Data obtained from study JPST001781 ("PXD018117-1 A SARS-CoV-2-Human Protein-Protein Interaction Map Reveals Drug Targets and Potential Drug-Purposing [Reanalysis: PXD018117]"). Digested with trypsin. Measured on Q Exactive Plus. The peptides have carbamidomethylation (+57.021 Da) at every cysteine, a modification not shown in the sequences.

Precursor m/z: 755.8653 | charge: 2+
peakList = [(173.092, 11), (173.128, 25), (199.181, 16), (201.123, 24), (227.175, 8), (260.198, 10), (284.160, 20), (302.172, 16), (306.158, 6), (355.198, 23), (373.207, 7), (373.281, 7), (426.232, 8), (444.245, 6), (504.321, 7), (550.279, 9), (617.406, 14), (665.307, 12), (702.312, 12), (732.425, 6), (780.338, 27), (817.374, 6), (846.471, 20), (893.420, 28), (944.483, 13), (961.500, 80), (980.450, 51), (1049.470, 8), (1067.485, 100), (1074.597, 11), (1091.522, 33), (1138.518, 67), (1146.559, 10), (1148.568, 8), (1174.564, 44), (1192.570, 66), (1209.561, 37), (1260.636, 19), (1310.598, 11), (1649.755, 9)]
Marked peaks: y2 +MR at 306.158 | y4 +ML at 550.279 | y5 +D at 665.307 | y6 +D at 780.338 | y7 +L at 893.420 | y8 +S at 980.450 | y9 +S at 1067.485 | y10 +A at 1138.518 | y11 +A at 1209.561 | y12 +T at 1310.598 | b2 +SL at 201.123 | b3 +T at 302.172 | b4 +A at 373.207 | b5 +A at 444.245 | y9-18 at 1049.470 | b3-18 at 284.160 | b4-18 at 355.198 | b5-18 at 426.232 | a2 at 173.128 | int TA at 173.092
Call: SLTAASSLDDMLMR
Reliability: confident
Runners-up: -
Formula: C61H107N17O23S2; Monoisotopic mass: 1509.7167 Da; Mass error: -0.4 ppm; Matched intensity: 55%; Cleavages seen: 10 of 13; Stretches of unproven order: S1-L2, M11-L12, M13-R14